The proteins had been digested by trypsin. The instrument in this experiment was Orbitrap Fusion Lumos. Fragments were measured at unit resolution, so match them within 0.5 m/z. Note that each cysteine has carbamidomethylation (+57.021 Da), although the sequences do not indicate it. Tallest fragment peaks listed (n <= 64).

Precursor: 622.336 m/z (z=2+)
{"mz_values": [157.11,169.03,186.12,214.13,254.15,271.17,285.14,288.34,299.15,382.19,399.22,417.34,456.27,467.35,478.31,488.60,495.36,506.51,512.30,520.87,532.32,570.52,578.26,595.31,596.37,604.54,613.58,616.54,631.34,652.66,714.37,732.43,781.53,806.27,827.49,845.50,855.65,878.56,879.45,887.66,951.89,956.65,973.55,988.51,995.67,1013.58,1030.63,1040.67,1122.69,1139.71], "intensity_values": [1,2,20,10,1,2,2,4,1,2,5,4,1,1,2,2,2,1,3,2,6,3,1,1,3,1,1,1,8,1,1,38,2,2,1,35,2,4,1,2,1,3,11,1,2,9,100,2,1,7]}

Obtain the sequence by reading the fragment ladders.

The neutral mass calculated from the precursor m/z 622.336 and charge 2+ is 1242.657 Da.

y ladder (C-terminus first), start = water + proton (19.018):
y2 288.34: +269.32 = possibly L/I + R (order not shown)
y3 417.34: +129.00 = E
y4 532.32: +114.98 = D
y5 631.34: +99.02 = V
y6 732.43: +101.09 = T
y7 845.50: +113.07 = L/I
y8 973.55: +128.05 = K/Q
y9 1030.63: +57.08 = G
From the end of the y ladder to the whole peptide (MH+): 213.03 = possibly G + R, or N + V (order not shown)

b ladder (N-terminus first), start = proton (1.007):
b2 214.13: +213.12 = possibly G + R, or N + V (order not shown)
b ion 512.30: +298.17 = residues not identified by this step

Sequence with mass gaps: (213.12 Da)G(K/Q)LTVDE(269.32 Da). L = Leu or Ile.

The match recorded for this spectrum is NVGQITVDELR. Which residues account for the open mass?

213.12: NV, 213.111 by calculation
269.32: LR, 269.185 by calculation
Calculated mass 1242.657 Da; observed 1242.657 Da.

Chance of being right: 99%
Peak labels: a2 = 186.12, b2 = 214.13, y2 = 288.34, y3 = 417.34, y8-H2O++ = 478.31, b5 = 512.30, y4 = 532.32, b6-NH3 = 596.37, y5 = 631.34, y6 = 732.43, y7 = 845.50, y8 = 973.55, y9-NH3 = 1013.58, y9 = 1030.63